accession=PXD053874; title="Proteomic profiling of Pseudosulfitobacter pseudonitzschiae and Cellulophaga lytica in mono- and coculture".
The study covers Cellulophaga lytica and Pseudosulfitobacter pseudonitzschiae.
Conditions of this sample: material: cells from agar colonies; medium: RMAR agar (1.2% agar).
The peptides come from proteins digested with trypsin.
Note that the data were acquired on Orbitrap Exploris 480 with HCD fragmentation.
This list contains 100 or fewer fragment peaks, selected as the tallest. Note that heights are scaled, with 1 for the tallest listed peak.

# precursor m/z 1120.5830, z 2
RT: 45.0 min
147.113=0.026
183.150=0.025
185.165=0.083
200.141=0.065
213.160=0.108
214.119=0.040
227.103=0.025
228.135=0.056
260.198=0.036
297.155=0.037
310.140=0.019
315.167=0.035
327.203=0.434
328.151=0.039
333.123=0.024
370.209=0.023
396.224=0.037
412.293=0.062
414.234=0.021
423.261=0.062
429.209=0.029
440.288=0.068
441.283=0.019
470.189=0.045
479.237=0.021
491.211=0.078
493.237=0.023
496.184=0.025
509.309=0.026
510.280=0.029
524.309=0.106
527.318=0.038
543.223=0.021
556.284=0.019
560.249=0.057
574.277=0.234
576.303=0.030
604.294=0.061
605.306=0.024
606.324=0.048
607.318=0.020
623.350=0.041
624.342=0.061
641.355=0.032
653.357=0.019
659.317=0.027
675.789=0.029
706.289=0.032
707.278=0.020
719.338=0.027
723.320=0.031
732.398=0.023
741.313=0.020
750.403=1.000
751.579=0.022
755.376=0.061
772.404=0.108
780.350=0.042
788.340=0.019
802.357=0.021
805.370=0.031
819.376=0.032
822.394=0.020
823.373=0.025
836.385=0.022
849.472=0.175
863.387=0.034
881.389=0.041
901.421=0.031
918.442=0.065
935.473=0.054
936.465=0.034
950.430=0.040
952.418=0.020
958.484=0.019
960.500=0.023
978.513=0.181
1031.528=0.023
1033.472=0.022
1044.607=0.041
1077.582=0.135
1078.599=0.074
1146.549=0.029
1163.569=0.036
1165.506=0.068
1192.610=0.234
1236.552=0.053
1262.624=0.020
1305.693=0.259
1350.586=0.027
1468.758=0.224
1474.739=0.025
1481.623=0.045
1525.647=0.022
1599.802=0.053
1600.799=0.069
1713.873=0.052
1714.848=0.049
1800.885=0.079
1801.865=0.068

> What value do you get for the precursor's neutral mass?
2239.151 Da, where the mass equals 2 times (m/z − 1.00728).

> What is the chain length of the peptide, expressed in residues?
Number of residues: 19.

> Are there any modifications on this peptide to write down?
Nope.

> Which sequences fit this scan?
IVNLSNMYLDVEVPETYIK (99%)

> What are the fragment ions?
y1 +K	147.113
y2 +I	260.198
y3 +Y	423.261
y4 +T	524.309
y5 +E	653.357
y6 +P	750.403
y7 +V	849.472
y8 +E	978.513
y9 +V	1077.582
y10 +D	1192.610
y11 +L	1305.693
y12 +Y	1468.758
y13 +M	1599.802
y15 +SN	1800.885
b2 +IV	213.160
b3 +N	327.203
b4 +L	440.288
b5 +S	527.318
b6 +N	641.355
b7 +M	772.404
b8 +Y	935.473
b10 +LD	1163.569
y6-H2O	732.398
y8-H2O	960.500
b5-H2O	509.309
b6-H2O	623.350
b6-NH3	624.342
b7-NH3	755.376
b8-NH3	918.442
b9-NH3	1031.528
b10-NH3	1146.549
a2	185.165
a4	412.293
internal-NL-CO	200.141
internal-VN	214.119
internal-PE	227.103
internal-NL	228.135
internal-NLS-H2O	297.155
internal-PET-H2O	310.140
internal-NLS	315.167
internal-PET	328.151
internal-SNM	333.123
internal-VNLS	414.234
internal-NLSN	429.209
internal-PETY	491.211
internal-SNMY	496.184
y13 M+1	1600.799

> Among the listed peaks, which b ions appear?
b2, b3, b4, b5, b6, b7, b8 and b10.